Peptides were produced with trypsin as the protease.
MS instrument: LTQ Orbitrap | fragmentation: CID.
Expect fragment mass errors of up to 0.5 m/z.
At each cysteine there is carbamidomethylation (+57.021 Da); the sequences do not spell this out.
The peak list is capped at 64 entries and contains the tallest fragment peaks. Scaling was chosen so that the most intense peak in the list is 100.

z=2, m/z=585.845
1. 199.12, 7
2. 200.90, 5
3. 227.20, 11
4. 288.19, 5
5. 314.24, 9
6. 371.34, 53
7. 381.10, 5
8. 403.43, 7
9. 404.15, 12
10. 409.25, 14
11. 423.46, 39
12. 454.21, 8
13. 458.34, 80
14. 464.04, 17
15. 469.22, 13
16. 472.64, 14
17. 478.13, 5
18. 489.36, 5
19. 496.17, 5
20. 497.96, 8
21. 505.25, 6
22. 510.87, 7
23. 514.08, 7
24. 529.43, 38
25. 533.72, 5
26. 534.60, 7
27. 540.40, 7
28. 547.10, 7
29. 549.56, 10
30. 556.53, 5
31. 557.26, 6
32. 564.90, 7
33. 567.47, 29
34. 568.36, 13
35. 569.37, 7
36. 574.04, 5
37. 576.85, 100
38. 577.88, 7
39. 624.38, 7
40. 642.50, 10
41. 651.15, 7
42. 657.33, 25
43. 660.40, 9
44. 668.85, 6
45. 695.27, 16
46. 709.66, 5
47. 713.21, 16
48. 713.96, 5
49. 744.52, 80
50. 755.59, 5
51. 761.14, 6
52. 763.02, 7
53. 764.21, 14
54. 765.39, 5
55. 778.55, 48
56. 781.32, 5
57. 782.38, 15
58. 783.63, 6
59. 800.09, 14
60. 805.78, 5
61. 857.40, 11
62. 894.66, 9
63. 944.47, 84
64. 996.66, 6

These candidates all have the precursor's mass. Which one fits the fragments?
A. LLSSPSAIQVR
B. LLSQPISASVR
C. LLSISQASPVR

C; LLSISQASPVR. b and y ions matched to peaks: 8 for A, 7 for B and 15 for C.

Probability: 99%
Ions assigned: 371.34: y3, 458.34: y4, 529.43: y5, 657.33: y6, 744.52: y7, 857.40: y8, 944.47: y9, 227.20: b2, 314.24: b3, 642.50: b6, 713.21: b7, 996.66: b10, 409.25: b4-18, 624.38: b6-18, 782.38: b8-18, 199.12: a2, 576.85: p-18^2